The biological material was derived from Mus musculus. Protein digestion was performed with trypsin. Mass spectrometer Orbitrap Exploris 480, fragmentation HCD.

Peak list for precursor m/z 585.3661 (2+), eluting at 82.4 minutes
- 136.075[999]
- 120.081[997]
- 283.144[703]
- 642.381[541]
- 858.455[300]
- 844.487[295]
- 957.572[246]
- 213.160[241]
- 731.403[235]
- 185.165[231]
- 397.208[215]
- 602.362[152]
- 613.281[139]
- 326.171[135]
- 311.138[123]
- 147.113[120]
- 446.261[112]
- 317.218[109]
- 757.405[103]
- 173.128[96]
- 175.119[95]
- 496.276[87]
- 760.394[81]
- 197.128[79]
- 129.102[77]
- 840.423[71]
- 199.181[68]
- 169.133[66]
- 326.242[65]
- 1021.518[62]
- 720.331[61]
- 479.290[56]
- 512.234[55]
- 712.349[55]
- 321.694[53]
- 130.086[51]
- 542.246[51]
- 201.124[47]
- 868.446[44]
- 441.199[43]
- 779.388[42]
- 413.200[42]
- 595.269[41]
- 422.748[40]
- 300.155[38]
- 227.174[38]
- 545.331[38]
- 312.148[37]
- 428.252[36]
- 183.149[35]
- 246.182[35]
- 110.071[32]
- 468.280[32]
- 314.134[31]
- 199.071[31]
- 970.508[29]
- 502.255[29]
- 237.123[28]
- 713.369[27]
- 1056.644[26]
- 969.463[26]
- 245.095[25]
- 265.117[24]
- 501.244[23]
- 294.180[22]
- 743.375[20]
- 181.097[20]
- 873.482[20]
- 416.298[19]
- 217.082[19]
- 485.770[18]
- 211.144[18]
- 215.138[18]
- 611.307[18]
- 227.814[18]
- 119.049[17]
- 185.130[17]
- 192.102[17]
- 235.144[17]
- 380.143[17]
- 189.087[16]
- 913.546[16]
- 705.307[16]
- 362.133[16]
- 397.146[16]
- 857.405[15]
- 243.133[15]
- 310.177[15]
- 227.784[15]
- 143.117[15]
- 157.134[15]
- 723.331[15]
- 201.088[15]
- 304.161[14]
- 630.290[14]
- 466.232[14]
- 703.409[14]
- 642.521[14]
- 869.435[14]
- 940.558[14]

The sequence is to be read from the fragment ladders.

The precursor ion at m/z 585.3661 carries charge 2+, so its neutral mass is 1168.718 Da.

The y ions, taken from the C-terminus, build up from water plus a proton (19.018):
y1 175.119: +156.101 = R
y3 416.298: +241.179 = a mass that would fit K + L/I
y(n) 602.362: +186.064 = a mass that would fit W, or A + D, or E + G
y(n) 731.403: +129.041 = E
y(n) 844.487: +113.084 = L/I
y(n) 957.572: +113.085 = L/I
y(n) 1056.644: +99.072 = V
The last y ion falls 113.08 short of MH+, which corresponds to L/I

b-ion ladder, read starting at the N-terminus, from a single proton (1.007):
b2 213.160: +212.153 = a mass that would fit L/I + V
b3 326.242: +113.082 = L/I

These singly charged ions give only part of the sequence: LVLLE<gap 186.064><gap 241.179>R. Any L could be I.

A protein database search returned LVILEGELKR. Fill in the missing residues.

186.064 Da is GE, whose residues add up to 186.064.
241.179 Da is LK, whose residues add up to 241.179.
Whole peptide: calculated 1168.718 Da, measured 1168.718.

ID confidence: secure
Peaks accounted for:
y1 175.119
y3 416.298
y5 602.362
y6 731.403
y7 844.487
y7 2+ 422.748
y8 957.572
y8 2+ 479.290
y9 1056.644
b2 213.160
b3 326.242
a2 185.165
int LEG 300.155
int GELK 428.252
Probable co-eluting peptide: FYTDPVEAVK, 2+, precursor 584.80. Ions: y1 147.113, y2 246.182, b2 311.138, y3 317.218, y4 446.261, y5 545.331, y6 642.381, b6 723.331, y7 757.405, y8 858.455, y9 1021.518